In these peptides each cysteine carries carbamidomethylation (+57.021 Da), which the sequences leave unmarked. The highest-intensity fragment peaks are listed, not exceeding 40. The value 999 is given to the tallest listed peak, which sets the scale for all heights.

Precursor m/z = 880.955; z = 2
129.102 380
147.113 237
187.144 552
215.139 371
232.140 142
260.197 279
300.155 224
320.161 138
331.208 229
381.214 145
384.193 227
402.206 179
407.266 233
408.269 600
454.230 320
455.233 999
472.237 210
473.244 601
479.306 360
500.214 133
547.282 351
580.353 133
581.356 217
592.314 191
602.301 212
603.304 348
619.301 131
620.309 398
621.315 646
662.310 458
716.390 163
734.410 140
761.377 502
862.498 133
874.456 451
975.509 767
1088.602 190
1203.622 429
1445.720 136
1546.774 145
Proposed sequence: TLTGGQDLTIVDTDVGR
Confidence in the match: very strong
Modified residues: none | Chemical formula: C73H125N21O29 | Share of listed intensity explained: 37% | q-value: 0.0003
Fragment matches: y9 at 975.509, a2 at 187.144, y7 at 761.377, y6 at 662.310, y8 at 874.456, y11 at 1203.622, b2 at 215.139, y5 at 547.282, y3 at 331.208, y10 at 1088.602, y15 at 1546.774, y2 at 232.140, y14 at 1445.720

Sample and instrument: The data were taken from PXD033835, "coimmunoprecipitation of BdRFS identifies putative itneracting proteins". The origin of the sample is Brachypodium distachyon. Sample conditions: material: leaf; health: healthy; extract: co-immunoprecipitation eluate, in-gel trypsin digest. Digest: trypsin. MS/MS acquired on Q Exactive HF. Charge deconvolution was applied to those fragments whose charge was readable.